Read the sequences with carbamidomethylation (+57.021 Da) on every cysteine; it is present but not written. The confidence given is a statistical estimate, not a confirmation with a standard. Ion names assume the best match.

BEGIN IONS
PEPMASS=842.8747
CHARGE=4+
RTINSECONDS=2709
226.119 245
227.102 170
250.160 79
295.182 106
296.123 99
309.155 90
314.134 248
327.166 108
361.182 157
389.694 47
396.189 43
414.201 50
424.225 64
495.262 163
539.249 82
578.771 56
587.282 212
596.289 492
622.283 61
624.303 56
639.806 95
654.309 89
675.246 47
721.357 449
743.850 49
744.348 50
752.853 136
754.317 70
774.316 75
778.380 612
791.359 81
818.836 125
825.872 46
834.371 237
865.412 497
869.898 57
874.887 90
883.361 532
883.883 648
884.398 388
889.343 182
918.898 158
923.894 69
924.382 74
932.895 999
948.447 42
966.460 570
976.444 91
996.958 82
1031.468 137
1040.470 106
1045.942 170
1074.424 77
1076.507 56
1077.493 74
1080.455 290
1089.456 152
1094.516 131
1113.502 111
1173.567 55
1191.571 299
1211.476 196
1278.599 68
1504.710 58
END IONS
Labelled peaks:
295.18 y2 +NR(+6.02)
424.23 y3 +E
495.26 y4 +A
624.30 y5 +E
721.36 y6 +P
361.18 y6(2+)
778.38 y7 +G
389.69 y7(2+)
865.41 y8 +S
966.46 y9 +T
1094.52 y10 +Q
1191.57 y11 +P
596.29 y11(2+)
1278.60 y12 +S
639.81 y12(2+)
1504.71 y14 +PE
752.85 y14(2+)
250.16 b2 +R(+6.02)S
675.25 b5 +S(+79.97)EE
774.32 b6 +V
889.34 b7 +D
1074.42 b9 +GQ
1211.48 b10 +H
754.32 b13(2+) +PAQ
818.84 b14(2+) +E
883.36 b15(2+) +E
932.90 b16(2+) +V
1045.94 b18(2+) +PE
1089.46 b19(2+) +S
948.45 y9-H2O
1076.51 y10-H2O
1077.49 y10-NH3
539.25 y10-NH3(2+)
1173.57 y11-H2O
587.28 y11-H2O(2+)
743.85 y14-H2O(2+)
791.36 b7-H3PO4
396.19 b7-H3PO4(2+)
976.44 b9-H3PO4
1113.50 b10-H3PO4
834.37 b15-H3PO4(2+)
923.89 b16-H2O(2+)
924.38 b16-NH3(2+)
996.96 b18-H3PO4(2+)
1040.47 b19-H3PO4(2+)
1080.46 b19-H2O(2+)
226.12 int PQ
227.10 int PE
296.12 int PES-H2O
309.16 int PQT-H2O
314.13 int PES
327.17 int PQT
414.20 int SPQT
654.31 int PAQEEV
744.35 y14-H2O(2+) isotope
Interpretation: R(+6.02)SS(+79.97)EEVDGQHPAQEEVPESPQTSGPEAENR(+6.02) (highly likely, 85%); alternatively R(+6.02)S(+79.97)SEEVDGQHPAQEEVPESPQTSGPEAENR(+6.02) (less likely, 15%)
Positional isomers that this scan does not fully resolve.
Modified residues: a heavy SILAC label on R1, phosphorylation on S3 and a heavy SILAC label on R30
Chemical formula: C120[13C]12H207N42O59P
Matched intensity: 85%
Bonds covered: 21 of 29
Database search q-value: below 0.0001
Taxon: Homo sapiens
Observed mass: 3367.470 Da

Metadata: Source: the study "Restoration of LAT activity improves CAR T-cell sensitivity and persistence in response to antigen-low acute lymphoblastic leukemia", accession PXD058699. organism=Homo sapiens. Conditions of this sample: strain: Jurkat (CD22BBz CAR clone) co-incubated with NALM6; material: cells; time: 15 min co-incubation; extract: phosphopeptides (TiO2 and Fe-NTA enrichment); fraction: high pH fraction 5. Proteins were subjected to digestion with trypsin. Fragment spectra were generated by HCD and measured on Q Exactive HF-X.